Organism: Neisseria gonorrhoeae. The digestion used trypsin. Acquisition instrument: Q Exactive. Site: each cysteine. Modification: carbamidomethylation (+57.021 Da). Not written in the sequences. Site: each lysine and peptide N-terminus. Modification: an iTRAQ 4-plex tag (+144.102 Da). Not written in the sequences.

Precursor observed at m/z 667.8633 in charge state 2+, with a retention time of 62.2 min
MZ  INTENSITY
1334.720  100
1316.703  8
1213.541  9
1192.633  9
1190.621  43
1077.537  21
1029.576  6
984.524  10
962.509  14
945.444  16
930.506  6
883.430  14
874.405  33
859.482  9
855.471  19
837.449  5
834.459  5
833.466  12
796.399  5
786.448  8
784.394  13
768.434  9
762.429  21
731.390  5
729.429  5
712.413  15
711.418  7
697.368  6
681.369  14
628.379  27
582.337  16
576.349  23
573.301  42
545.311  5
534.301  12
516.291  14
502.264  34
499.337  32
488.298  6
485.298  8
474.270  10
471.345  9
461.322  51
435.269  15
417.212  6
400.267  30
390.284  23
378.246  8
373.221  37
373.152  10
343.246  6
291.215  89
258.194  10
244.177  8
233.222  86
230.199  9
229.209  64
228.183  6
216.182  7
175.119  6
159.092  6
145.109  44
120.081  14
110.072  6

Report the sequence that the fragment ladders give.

Precursor: m/z 667.8633; charge: 2+; neutral mass: 1333.712 Da.

y fragments, read from the C-terminus, starting with one water and one proton (19.018):
y1 291.215: +272.197 = K(+144.10)
y2 390.284: +99.069 = V
y3 461.322: +71.038 = A
y4 576.349: +115.027 = possibly D
y5 762.429: +186.080 = W
y6 833.466: +71.037 = A
y7 962.509: +129.043 = E
y8 1077.537: +115.028 = D
MH+ exceeds the last y ion by 257.18, corresponding to L/I with the terminal +144.10

b series, reading in from the N-terminus, initial value a proton (1.007):
b1 258.194: +257.187 = L/I with the terminal +144.10
b2 373.221: +115.027 = D
b3 502.264: +129.043 = E
b4 573.301: +71.037 = A
b6 874.405: +301.104 = maybe D + W; order not shown
b7 945.444: +71.039 = A
End of the b ladder to MH+ - H2O: 371.26 = maybe K(+144.10) + V; order not shown

Together the steps give LDEAW{115.027}AVK, with each open stretch written as its mass. Mass does not tell L from I, so L stands for either.

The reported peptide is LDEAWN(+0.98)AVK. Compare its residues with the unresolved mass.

115.027 = N(+0.98) (calculated 115.027)
The peptide's calculated mass is 1333.712 Da.

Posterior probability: 99%
Peak annotations: {"cleaved tag": 145.109, "imm. W": 159.092, "a1": 230.199, "b1": 258.194, "y1": 291.215, "AWN(+0.98) internal": 373.152, "b2": 373.221, "y2": 390.284, "y3": 461.322, "a3": 474.270, "b3": 502.264, "b4": 573.301, "y4": 576.349, "y5": 762.429, "y6": 833.466, "b6": 874.405, "b7": 945.444, "y7": 962.509, "y8": 1077.537, "prec": 1334.720}